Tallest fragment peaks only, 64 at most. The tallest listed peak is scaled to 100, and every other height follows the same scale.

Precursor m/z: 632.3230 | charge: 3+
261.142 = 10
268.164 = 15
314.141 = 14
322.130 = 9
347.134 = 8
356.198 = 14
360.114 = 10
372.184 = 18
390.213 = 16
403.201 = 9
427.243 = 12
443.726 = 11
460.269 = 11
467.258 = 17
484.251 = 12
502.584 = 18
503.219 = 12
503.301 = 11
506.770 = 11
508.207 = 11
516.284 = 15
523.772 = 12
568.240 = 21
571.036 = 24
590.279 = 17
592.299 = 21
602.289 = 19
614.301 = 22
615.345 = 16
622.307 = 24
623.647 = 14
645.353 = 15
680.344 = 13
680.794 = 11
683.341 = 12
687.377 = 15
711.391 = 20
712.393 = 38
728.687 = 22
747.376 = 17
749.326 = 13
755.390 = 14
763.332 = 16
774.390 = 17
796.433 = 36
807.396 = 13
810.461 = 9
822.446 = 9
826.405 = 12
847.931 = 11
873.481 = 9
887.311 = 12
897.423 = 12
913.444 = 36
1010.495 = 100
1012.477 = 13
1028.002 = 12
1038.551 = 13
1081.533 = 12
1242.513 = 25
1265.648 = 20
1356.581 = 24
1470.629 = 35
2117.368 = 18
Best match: ISFPAVQAAPSFSNSFPK - firm
Chemical formula: C89H131N21O25; Calculated mass: 1893.9625 Da; Cleavages seen: 9 of 17; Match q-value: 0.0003; From protein: Tryptophan--tRNA ligase, cytoplasmic (Wars1, P32921); Taxon: Mus musculus
Interpreted peaks: [(268.164, "int(PAV)"), (467.258, "int(PAVQA)"), (516.284, "b5"), (592.299, "y5"), (615.345, "b6"), (774.390, "y15++"), (796.433, "b8-H2O"), (826.405, "y7"), (847.931, "y16++"), (913.444, "y8"), (1010.495, "y9"), (1081.533, "y10")]

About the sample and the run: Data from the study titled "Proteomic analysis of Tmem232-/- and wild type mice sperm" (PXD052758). Organism of origin: Mus musculus. Sample details: material: sperm from caudal epididymis; time: 8 weeks old; multiplexed genotypes: Tmem232 knockout and wild type. The enzyme used for digestion was trypsin. Acquisition instrument: timsTOF Pro. The software merged each recognised isotope cluster into one peak at charge 1.